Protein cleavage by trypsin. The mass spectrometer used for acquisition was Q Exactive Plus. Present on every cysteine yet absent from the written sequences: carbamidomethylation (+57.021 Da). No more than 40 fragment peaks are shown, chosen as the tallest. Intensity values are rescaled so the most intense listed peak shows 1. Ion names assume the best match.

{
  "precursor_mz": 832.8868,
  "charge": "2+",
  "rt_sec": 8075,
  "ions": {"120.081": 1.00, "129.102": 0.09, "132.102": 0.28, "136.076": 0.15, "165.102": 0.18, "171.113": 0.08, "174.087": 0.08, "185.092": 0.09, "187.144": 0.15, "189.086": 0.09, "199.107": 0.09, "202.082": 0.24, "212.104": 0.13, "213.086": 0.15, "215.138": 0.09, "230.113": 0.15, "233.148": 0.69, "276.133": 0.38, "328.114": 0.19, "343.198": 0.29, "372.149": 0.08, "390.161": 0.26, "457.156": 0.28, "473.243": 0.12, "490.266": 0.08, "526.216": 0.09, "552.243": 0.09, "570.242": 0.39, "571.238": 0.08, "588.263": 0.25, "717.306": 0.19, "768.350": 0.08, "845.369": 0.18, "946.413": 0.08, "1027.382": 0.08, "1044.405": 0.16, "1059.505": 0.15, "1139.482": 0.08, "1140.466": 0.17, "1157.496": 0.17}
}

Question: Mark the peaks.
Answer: 120.081 (F immonium), 233.148 (y2), 570.242 (b6-H2O), 276.133 (internal-FQ), 343.198 (y3-H2O), 132.102 (y1), 457.156 (internal-PDDE), 390.161 (b4), 588.263 (b6), 202.082 (internal-SN), 328.114 (internal-PDD), 717.306 (internal-PDDELF), 1157.496 (b11), 1140.466 (b11-NH3), 1044.405 (b10), 213.086 (internal-PD), 1059.505 (y9-H2O), 230.113 (internal-QT), 212.104 (internal-QT-H2O), 185.092 (internal-SP), 199.107 (internal-PT), 189.086 (b2), 526.216 (internal-PTPDD), 215.138 (y2-H2O), 1027.382 (b10-NH3), 372.149 (b4-H2O), 571.238 (b6-NH3), 174.087 (internal-SN-CO), 171.113 (internal-PT-CO), 1139.482 (b11-H2O), 490.266 (y4-H2O)

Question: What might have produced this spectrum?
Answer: TSNSPTPDDELFQTL (99%)